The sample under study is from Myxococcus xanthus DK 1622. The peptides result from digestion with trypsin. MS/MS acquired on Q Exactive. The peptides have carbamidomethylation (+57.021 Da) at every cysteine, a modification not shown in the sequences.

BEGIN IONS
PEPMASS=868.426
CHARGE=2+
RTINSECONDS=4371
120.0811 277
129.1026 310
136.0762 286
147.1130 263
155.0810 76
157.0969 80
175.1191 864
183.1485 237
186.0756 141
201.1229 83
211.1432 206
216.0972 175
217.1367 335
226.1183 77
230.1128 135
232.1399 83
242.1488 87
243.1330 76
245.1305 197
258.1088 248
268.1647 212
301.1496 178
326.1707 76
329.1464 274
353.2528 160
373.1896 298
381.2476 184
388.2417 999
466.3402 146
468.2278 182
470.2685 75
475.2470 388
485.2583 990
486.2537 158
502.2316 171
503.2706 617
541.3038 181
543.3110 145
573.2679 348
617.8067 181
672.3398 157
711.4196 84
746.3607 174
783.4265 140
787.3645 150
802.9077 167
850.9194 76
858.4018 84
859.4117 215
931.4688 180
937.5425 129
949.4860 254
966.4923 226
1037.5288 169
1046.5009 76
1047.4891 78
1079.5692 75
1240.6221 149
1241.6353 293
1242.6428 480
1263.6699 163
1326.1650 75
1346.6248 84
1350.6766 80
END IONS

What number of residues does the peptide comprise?
A total of 15 residues.

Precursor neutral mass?
1734.837 Da; that is (m/z − 1.00728) times 2.

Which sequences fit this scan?
MLQEAVDALFDN(+0.98)GRR, 99%

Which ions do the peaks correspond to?
imm. F 120.0811
y1 175.1191
a2 217.1367
internal QE-28 230.1128
internal LQ 242.1488
b2 245.1305
internal QE 258.1088
internal QEA 329.1464
b3 373.1896
y3 388.2417
y8^2 475.2470
y4-18 485.2583
b4 502.2316
y4 503.2706
b5 573.2679
y11^2 617.8067
b6 672.3398
y13^2 746.3607
b7 787.3645
y14^2 802.9077
b8 858.4018
p-18^2 859.4117
y8-18 931.4688
y8 949.4860
y9-18 1046.5009
y9-17 1047.4891
y12-17 1346.6248